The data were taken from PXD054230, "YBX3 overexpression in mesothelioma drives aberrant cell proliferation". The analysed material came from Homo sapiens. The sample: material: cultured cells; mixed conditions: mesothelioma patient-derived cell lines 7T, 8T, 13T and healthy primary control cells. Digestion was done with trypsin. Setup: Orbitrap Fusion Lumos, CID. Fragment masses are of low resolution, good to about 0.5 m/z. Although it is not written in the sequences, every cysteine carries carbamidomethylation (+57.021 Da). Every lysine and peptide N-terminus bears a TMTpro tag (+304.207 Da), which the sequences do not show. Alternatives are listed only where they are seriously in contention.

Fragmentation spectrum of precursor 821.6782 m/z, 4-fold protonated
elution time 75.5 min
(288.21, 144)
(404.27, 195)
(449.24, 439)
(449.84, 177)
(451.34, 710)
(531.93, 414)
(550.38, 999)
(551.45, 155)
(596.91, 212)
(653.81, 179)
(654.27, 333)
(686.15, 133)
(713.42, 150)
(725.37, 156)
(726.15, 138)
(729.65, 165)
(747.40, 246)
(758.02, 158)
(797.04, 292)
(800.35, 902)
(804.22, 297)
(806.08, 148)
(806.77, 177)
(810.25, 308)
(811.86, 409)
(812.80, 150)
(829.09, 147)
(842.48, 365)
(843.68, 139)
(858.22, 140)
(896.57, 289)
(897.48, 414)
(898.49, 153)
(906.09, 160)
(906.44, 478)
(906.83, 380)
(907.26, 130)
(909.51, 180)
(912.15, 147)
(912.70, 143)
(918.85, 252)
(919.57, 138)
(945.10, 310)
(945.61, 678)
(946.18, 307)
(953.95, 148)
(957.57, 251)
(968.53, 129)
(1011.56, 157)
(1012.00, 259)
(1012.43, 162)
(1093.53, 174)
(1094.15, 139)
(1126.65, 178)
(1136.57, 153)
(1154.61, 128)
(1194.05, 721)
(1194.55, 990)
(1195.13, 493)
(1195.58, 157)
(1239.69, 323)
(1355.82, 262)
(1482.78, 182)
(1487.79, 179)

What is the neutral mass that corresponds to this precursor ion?
3282.684 Da = 4 × (m/z − 1.00728).

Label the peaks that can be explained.
451.34 is y1 +K, 550.38 is y2 +V, 713.42 is y3 +Y, 800.35 is y4 +S, 897.48 is y5 +P, 449.24 is y5²⁺, 1012.43 is y6 +D, 725.37 is y10²⁺, 596.91 is b5²⁺, 654.27 is b6²⁺ +N, 918.85 is b11²⁺, 953.95 is b12²⁺ +A, 1012.00 is b13²⁺ +D, 1093.53 is b14²⁺ +Y, 1136.57 is b15²⁺ +S, 1194.55 is b16²⁺ +D, 1094.15 is y17-H2O²⁺, 909.51 is b11-H2O²⁺, 945.10 is b12-H2O²⁺, 551.45 is y2+i, 898.49 is y5+i

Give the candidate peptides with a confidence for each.
DKLNINPEDGMADYSDPSYVK
Match probability: 99%

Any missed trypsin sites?
The sequence shows 1: after K2.

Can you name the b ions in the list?
b5, b6, b11, b12, b13, b14, b15 and b16.